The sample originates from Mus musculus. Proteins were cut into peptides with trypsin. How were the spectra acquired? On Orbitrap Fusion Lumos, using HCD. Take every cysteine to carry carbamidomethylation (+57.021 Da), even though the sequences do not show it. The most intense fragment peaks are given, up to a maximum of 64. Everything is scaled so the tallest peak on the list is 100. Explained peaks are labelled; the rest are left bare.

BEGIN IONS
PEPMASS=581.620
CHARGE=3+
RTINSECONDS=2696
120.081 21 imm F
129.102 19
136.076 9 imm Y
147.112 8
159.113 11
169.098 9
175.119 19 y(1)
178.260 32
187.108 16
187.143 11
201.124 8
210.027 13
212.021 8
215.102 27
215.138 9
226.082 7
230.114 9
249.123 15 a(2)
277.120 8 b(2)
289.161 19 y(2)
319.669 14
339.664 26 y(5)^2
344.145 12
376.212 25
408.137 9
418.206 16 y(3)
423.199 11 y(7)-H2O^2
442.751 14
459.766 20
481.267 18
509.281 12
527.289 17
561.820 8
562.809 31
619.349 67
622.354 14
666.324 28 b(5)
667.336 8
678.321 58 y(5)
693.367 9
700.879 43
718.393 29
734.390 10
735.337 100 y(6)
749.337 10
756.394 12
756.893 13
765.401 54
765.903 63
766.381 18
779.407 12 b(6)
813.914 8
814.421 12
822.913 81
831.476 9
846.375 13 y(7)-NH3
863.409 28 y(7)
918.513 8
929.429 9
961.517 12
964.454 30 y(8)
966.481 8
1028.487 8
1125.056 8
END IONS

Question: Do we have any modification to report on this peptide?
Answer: No modifications to list.

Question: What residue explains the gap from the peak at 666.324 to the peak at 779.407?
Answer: Spacing 113.083 -> leucine or isoleucine (L/I), residue mass 113.084.

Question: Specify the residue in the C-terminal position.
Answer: Arginine (R)

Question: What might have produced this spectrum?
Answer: FEKNFITQGPYENR (0.99)

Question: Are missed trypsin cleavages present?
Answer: No cut occurred after K3, so the count is 1.